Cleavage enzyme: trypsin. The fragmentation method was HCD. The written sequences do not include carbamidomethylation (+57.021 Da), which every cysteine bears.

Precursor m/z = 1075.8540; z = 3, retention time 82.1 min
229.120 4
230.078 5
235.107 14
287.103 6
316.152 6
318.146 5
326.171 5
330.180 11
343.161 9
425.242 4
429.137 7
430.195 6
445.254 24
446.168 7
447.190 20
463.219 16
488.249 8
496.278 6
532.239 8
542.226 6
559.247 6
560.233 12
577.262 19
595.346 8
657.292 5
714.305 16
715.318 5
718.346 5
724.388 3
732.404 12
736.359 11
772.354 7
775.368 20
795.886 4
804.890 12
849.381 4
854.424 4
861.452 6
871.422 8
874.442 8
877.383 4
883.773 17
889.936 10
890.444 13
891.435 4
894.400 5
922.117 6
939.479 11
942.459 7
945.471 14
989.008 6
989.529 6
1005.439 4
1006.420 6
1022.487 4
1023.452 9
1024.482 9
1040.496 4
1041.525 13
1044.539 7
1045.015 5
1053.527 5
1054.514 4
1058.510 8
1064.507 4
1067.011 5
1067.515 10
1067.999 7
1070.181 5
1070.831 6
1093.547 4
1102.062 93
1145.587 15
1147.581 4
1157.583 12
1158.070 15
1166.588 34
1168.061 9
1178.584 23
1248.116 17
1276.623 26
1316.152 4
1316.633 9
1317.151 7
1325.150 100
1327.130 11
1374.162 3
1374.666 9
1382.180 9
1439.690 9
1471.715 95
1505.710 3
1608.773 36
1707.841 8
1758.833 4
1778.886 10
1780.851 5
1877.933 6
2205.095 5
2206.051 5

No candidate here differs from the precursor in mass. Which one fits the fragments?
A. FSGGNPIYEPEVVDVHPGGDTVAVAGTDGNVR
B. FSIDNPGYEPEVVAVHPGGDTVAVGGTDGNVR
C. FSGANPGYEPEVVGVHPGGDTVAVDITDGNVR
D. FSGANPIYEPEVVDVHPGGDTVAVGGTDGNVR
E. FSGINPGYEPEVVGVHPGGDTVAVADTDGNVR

The answer is FSIDNPGYEPEVVAVHPGGDTVAVGGTDGNVR, option B. For the b and y ions, the match counts are 4 for A, 32 for B, 3 for C, 15 for D and 3 for E.

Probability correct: 99%
Explained peaks: int ID (229.120); int DN (230.078); b2 (235.107); int SID (316.152); int PGY (318.146); int PEV (326.171); b3-H2O (330.180); int IDN (343.161); int PEVV (425.242); int SIDN (430.195); y4 (445.254); int PGYE (447.190); b4 (463.219); int PEVVA (496.278); b5-H2O (559.247); b5-NH3 (560.233); b5 (577.262); int PEVVAV (595.346); b6-NH3 (657.292); b7-NH3 (714.305); y7 (718.346); y16++ (736.359); y8 (775.368); y17-H2O++ (795.886); y17++ (804.890); y18++ (854.424); y9 (874.442); b8-NH3 (877.383); y19++ (889.936); y19++ iso1 (890.444); b8 (894.400); y20++ (939.479); y10 (945.471); y21++ (989.008); b9-H2O (1005.439); b9-NH3 (1006.420); b9 (1023.452); y11 (1044.539); y22-NH3++ (1045.015); y22++ (1053.527); precursor-NH3+++ (1070.181); y23-NH3++ (1093.547); y23++ (1102.062); y12 (1145.587); y24-H2O++ (1157.583); y24-NH3++ (1158.070); y24++ (1166.588); b23-NH3++ (1168.061); y25++ (1248.116); y26++ (1276.623); y27-H2O++ (1316.152); y27-NH3++ (1316.633); y27++ (1325.150); y15 (1374.666); y28++ (1382.180); y29++ (1439.690); y16 (1471.715); y17 (1608.773); y18 (1707.841); y19 (1778.886); y20 (1877.933)